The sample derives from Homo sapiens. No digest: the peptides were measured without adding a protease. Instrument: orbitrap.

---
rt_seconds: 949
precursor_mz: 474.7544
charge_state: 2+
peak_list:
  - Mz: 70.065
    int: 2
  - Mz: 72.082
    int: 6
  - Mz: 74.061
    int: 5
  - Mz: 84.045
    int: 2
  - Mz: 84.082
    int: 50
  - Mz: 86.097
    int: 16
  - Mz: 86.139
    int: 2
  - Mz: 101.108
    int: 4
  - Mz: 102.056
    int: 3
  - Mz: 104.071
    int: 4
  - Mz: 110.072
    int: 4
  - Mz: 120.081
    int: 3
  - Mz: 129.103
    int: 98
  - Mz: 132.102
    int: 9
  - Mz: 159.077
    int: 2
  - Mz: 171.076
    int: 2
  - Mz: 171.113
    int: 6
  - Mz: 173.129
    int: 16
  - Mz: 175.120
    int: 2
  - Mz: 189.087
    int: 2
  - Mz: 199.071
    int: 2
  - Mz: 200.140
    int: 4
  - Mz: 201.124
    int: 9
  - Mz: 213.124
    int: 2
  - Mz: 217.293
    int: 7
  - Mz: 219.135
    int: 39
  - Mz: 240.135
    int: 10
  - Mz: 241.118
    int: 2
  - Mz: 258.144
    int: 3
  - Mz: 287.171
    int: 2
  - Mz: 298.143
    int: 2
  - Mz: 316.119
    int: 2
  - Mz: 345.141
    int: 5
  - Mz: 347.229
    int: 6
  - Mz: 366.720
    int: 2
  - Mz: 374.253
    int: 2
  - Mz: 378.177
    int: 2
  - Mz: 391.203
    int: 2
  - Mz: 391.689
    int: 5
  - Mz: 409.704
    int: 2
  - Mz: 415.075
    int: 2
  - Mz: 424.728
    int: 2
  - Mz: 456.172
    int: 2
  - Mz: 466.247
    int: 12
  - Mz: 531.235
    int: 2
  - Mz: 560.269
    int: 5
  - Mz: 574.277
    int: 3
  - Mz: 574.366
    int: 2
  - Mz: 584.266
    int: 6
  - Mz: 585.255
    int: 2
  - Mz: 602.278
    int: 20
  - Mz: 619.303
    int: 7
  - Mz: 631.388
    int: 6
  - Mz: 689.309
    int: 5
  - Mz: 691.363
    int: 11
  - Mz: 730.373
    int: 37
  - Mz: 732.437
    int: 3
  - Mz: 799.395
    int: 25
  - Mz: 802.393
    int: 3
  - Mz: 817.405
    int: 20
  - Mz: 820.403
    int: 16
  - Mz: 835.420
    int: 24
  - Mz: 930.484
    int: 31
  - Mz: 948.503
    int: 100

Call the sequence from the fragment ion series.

The precursor at m/z 474.7544 with charge 2+ has a neutral mass of 947.494 Da.

y ladder, read from the C-terminal end, beginning with water plus a proton (19.018):
y1 132.102: +113.084 = L/I
y2 219.135: +87.033 = S
y3 347.229: +128.094 = K
y? 691.363: +344.134 = residues left unassigned
y? 820.403: +129.040 = E
Taking the last y ion from MH+ leaves 128.10 = K

Beginning at a proton (1.007), read the b ions from the N-terminus:
b2 258.144: +257.137 = a gap that fits E + K, or R + T (order open)
b? 531.235: +273.091 = residues left unassigned
b? 602.278: +71.043 = A
b? 730.373: +128.095 = K
b? 817.405: +87.032 = S
Remainder from the last b ion to MH+ minus water: 113.09 = L/I

Together the steps give KE(273.091 Da)AKSL, with each open stretch written as its mass. Mass does not tell L from I, so L stands for either.

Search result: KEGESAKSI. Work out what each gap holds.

273.091: GES, 273.096 by calculation
Its calculated mass is 947.492 Da, and the precursor gives 947.494.

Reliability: 99%
Matched peaks:
Imm-E-H2O	84.045
Imm-K-NH3	84.082
Imm-L/I	86.097
a1	101.108
Imm-E	102.056
y1	132.102
y2-H2O	201.124
y2	219.135
b2-H2O	240.135
b2-NH3	241.118
b2	258.144
a3	287.171
b3-NH3	298.143
internal GESA	345.141
y3	347.229
b5	531.235
b6-H2O	584.266
b6-NH3	585.255
b6	602.278
y7	691.363
b7	730.373
b8-H2O	799.395
y8-H2O	802.393
b8	817.405
y8	820.403
parent	948.503